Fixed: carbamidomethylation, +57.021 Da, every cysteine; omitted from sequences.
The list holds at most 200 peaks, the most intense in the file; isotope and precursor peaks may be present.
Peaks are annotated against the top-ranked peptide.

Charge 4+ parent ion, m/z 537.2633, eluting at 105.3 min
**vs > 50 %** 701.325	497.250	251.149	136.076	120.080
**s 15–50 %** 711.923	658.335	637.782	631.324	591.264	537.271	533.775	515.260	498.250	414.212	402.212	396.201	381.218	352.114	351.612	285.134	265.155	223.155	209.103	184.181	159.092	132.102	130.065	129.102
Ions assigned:
265.155,y2 +FV
402.212,y3 +H
631.324,y6 +SAA
533.775,y10²⁺
251.149,b2 +HL
414.212,b3 +Y
515.260,b4 +T
701.325,b6 +AD
637.782,b11²⁺
396.201,b3-H2O
497.250,b4-H2O
223.155,a2
209.103,AH internal
285.134,HF internal
120.080,Imm-F
136.076,Imm-Y
498.250,b4-H2O iso1
Peptide matches: {"HLYTADMFTHGIQSAAHFV": "90%"}
PTMs: none; Elemental formula: C98H140N26O27S; Bond coverage: 9 of 18; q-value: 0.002; Neutral mass: 2145.024 Da

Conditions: The biological material was derived from Homo sapiens. Experimental condition: material: L-PRF conditioned medium; extract: conditioned medium, 3 kDa ultrafiltration. Protease: trypsin. How were the spectra acquired? On LTQ Orbitrap Elite, using HCD.